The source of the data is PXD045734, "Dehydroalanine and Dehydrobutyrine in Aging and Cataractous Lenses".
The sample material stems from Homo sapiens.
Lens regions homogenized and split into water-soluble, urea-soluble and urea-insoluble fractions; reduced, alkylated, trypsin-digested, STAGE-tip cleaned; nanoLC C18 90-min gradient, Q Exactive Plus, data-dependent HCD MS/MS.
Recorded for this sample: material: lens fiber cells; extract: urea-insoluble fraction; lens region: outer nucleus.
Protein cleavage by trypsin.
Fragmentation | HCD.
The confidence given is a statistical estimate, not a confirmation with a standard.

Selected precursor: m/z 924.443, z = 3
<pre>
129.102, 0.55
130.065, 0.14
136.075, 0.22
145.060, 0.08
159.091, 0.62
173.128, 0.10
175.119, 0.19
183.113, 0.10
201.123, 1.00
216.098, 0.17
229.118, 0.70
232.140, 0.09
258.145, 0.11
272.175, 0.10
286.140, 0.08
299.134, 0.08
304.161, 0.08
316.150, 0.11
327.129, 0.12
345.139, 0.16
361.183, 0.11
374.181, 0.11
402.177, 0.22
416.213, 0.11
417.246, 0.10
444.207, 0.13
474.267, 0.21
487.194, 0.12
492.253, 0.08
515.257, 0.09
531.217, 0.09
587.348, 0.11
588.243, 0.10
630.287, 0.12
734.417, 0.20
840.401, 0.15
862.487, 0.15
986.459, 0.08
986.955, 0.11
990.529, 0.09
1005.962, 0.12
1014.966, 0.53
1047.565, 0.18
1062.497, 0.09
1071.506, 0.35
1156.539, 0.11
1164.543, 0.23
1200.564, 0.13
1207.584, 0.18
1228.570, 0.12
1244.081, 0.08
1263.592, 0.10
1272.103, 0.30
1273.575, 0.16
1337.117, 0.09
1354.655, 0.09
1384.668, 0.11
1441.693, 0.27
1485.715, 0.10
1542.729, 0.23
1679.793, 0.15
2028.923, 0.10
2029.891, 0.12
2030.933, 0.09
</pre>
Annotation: y1 +R 175.119 | y2 +E(+57.02) 361.183 | y3 +L 474.267 | y4 +I 587.348 | y5 +F 734.417 | y6 +Q 862.487 | y7 +Q 990.529 | y8 +G 1047.565 | y9 +C(+57.02) 1207.584 | y10 +F 1354.655 | y11 +S 1441.693 | y12 +T 1542.729 | y13 +H 1679.793 | y13²⁺ 840.401 | y15²⁺ +YE 986.459 | y16 +G 2028.923 | y16²⁺ 1014.966 | y17²⁺ +I 1071.506 | y18²⁺ +W 1164.543 | y20²⁺ +GA 1228.570 | y21²⁺ +S 1272.103 | b2 +VE 229.118 | b3 +S 316.150 | b5 +GA 444.207 | b6 +W 630.287 | y16-H2O²⁺ 1005.962 | y17-H2O²⁺ 1062.497 | y21-NH3²⁺ 1263.592 | a2 201.123 | a5 416.213 | int. SG 145.060 | int. SGA 216.098 | int. ESGA 345.139 | int. SGAW 402.177 | int. GYEH 487.194 | int. YEHT 531.217 | imm Y 136.075 | imm W 159.091 | y15²⁺ iso1 986.955
Matches:
1) VESGAWIGYEHTSFC(+57.02)GQQFILE(+57.02)R	fair, 70%
Observed mass: 2770.307 Da